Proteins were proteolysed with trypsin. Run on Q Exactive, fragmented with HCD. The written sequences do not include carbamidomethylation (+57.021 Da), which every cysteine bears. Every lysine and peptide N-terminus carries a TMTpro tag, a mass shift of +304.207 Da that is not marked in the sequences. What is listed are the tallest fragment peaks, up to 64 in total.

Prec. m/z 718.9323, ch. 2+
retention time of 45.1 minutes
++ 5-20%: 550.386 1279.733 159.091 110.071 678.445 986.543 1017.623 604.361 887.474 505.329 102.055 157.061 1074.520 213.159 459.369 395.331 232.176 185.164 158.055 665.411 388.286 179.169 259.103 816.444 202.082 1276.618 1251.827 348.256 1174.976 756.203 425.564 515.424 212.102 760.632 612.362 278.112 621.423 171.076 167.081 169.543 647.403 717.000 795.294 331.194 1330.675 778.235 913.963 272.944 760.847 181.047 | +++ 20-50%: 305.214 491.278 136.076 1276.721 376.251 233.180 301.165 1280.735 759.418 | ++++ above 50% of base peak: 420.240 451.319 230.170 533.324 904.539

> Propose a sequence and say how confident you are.
- DLPEGAVK 0.99

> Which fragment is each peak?
102.055 = immonium E, 305.214 = whole tag, 420.240 = b1, 451.319 = y1, 505.329 = a2, 533.324 = b2, 550.386 = y2, 612.362 = b3-18, 621.423 = y3, 678.445 = y4, 759.418 = b4, 816.444 = b5, 887.474 = b6, 904.539 = y6, 986.543 = b7, 1017.623 = y7

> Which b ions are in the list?
b1, b2, b4, b5, b6 and b7.

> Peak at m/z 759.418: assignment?
m/z 759.418 represents b4, namely the first 4 residues (DLPE), charge 1+.

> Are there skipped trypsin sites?
There are none.